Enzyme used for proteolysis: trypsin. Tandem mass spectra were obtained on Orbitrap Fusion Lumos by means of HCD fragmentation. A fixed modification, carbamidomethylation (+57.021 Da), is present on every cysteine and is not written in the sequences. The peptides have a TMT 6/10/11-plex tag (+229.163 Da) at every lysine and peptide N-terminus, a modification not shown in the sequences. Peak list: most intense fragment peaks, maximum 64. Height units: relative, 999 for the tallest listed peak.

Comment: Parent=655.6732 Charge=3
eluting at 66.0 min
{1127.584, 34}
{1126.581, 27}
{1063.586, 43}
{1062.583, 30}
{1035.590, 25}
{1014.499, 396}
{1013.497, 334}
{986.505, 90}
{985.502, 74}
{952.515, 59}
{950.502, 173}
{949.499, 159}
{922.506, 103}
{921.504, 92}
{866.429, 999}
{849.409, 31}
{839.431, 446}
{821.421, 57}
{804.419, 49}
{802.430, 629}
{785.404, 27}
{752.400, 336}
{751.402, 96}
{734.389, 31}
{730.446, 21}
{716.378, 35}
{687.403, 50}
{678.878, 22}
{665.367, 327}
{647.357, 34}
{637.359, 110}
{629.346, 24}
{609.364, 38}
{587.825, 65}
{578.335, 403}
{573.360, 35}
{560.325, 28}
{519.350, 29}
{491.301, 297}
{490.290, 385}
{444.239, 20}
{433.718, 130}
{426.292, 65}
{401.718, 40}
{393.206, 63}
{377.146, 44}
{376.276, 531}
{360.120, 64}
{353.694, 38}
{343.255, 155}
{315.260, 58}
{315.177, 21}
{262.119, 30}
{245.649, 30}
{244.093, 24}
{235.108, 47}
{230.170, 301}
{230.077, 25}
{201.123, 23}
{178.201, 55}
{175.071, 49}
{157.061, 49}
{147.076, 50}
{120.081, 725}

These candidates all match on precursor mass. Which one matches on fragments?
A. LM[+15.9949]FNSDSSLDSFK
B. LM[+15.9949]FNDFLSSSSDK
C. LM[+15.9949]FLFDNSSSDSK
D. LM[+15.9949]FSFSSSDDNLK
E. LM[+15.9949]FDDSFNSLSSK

Option B: LM[+15.9949]FNDFLSSSSDK.

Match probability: 99%
Ion assignments: 376.276: y1; 491.301: y2; 578.335: y3; 665.367: y4; 752.400: y5; 839.431: y6; 952.515: y7; 343.255: b1; 490.290: b2; 637.359: b3; 751.402: b4; 866.429: b5; 1013.497: b6; 1126.581: b7; 560.325: y3-H2O; 647.357: y4-H2O; 821.421: y6-H2O; 426.292: b2-CH4SO; 573.360: b3-CH4SO; 687.403: b4-CH4SO; 802.430: b5-CH4SO; 849.409: b5-NH3; 949.499: b6-CH4SO; 1062.583: b7-CH4SO; 315.260: a1; 609.364: a3; 985.502: a6; 147.076: int. SS-CO; 157.061: int. SS-H2O; 175.071: int. SS; 201.123: int. LS; 230.077: int. ND; 262.119: int. FN; 377.146: int. FND; 120.081: imm. F; 230.170: whole tag; 950.502: b6-CH4SO iso1; 986.505: a6 iso1; 1014.499: b6 iso1; 1127.584: b7 iso1